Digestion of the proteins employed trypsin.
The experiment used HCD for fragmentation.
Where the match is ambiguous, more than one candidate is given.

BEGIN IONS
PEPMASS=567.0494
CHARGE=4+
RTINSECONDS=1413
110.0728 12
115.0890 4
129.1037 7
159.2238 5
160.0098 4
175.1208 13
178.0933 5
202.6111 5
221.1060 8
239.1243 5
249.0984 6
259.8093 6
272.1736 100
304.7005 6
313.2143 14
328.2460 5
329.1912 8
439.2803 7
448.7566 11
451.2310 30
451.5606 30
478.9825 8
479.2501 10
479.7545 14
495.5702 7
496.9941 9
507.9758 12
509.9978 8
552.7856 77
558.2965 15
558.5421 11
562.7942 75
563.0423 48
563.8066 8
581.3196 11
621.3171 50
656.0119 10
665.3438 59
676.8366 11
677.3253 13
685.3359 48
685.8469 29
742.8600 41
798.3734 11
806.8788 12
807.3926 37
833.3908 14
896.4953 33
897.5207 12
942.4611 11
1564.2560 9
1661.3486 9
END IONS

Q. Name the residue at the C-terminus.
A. Arginine (R)

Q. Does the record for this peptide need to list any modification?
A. No, there is none to report.

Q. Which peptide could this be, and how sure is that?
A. RKPGTLQDQHFSQANREPR
Reliability: 0.99

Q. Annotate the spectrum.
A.
- Imm-H, 110.0728
- y1+, 175.1208
- y2+, 272.1736
- b4+, 439.2803
- b8++, 448.7566
- y8++, 479.2501
- y12+++, 495.5702
- y9++, 552.7856
- prec-NH3++++, 562.7942
- prec-NH3++++ isotope, 563.0423
- b10++, 581.3196
- y10++, 621.3171
- b17+++, 665.3438
- y11-NH3++, 676.8366
- y11++, 685.3359
- y12++, 742.8600
- y13-NH3++, 798.3734
- y13++, 806.8788
- b8+, 896.4953
- y16++, 942.4611

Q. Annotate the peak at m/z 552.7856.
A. m/z 552.7856 is labelled y9++, which refers to the last 9 residues (FSQANREPR), charge 2+.

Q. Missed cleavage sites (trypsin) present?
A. Number missed: 2, directly after R1 and R16.

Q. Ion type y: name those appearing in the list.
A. y1, y2, y8, y9, y10, y11, y12, y13 and y16.

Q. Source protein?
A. Taperin (TPRN, Q4KMQ1), residues 507 to 525.